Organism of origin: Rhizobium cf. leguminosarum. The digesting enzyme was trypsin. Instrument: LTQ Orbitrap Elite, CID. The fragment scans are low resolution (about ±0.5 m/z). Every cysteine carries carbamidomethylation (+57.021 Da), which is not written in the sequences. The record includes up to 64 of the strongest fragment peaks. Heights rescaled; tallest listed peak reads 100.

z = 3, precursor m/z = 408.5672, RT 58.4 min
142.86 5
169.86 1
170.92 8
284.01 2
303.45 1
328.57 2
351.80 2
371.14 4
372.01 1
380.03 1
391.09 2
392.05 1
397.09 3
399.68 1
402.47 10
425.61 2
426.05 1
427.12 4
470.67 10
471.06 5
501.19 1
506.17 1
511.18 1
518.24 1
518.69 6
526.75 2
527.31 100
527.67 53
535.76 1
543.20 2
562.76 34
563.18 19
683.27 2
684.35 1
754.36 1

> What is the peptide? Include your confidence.
VALFHLGDPVR
Chance of being right: 0.99
Also possible: -

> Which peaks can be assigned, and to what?
371.14: y3
543.20: y5
397.09: y7^2
470.67: y8^2
527.31: y9^2
562.76: y10^2
170.92: b2
427.12: b8^2
402.47: precursor-H2O^3
372.01: y3 M+1

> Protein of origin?
Bifunctional NAD(P)H-hydrate repair enzyme (nnrE, A0A179BDN5, Rhizobium leguminosarum), residues 81 to 91 (other genes whose proteins hold it: 2).